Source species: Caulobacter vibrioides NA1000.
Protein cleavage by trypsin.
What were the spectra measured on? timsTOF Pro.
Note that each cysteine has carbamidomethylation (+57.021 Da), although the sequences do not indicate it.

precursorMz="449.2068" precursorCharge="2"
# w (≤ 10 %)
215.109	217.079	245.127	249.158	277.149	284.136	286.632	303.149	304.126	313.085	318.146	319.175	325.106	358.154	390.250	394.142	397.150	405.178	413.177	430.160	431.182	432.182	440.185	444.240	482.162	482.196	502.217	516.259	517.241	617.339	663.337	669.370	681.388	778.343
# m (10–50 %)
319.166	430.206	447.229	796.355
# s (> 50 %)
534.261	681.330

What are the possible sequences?
TDFSQGSR
Match probability: 99%
Other candidates: -

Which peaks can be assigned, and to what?
y5 (534.261); y6 (681.330); y4 (447.229); y7 (796.355); y4-17 (430.206); b2 (217.079); y3 (319.175); y7-18 (778.343)

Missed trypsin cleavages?
None present.

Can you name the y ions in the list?
y3, y4, y5, y6 and y7.

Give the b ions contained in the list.
b2.